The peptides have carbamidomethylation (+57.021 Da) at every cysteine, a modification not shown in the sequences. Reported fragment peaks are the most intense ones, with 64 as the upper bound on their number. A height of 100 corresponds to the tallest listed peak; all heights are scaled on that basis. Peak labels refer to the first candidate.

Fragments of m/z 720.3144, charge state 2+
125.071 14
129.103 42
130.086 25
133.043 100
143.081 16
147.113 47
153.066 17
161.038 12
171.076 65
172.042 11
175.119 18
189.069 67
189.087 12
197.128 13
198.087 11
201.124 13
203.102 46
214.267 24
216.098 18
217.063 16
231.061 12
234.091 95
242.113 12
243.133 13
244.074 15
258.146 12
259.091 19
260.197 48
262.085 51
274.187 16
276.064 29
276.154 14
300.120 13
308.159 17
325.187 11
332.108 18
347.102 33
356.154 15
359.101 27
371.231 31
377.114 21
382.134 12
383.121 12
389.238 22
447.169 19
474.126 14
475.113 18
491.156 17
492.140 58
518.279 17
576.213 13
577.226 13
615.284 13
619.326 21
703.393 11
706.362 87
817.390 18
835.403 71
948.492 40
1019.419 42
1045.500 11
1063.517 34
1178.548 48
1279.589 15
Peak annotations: y1 +K at 147.11; y2 +L at 260.20; y3 +E at 389.24; y4 +E at 518.28; y5 +T at 619.33; y6 +S at 706.36; y7 +E at 835.40; y8 +L at 948.49; y9 +D at 1063.52; y10 +D at 1178.55; y11 +T at 1279.59; b2 +CT at 262.09; b3 +D at 377.11; b4 +D at 492.14; y1-H2O at 129.10; y1-NH3 at 130.09; y3-H2O at 371.23; y7-H2O at 817.39; y9-H2O at 1045.50; b2-H2O at 244.07; b3-H2O at 359.10; b4-H2O at 474.13; a1 at 133.04; a2 at 234.09; ST-H2O internal at 171.08; ST internal at 189.09; DD internal at 231.06; LE internal at 243.13; EE internal at 259.09; TDD internal at 332.11
Proposed peptide: CTDDLESTEELK
Estimated probability: 99%
Chemical formula: C57H94N14O27S; Calculated mass: 1438.6134 Da; Precursor mass error: +0.6 ppm; Matched intensity: 63%; Bonds covered: 11 of 11; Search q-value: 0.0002; Organism: Mus musculus; Neutral mass: 1438.614 Da

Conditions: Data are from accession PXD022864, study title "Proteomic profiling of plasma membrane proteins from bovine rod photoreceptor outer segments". The study's record names Bos taurus and Mus musculus. Conditions of this sample: material: retina serial section; section number: 2. Peptides were produced with trypsin as the protease. Data were collected with HCD fragmentation on Q Exactive HF.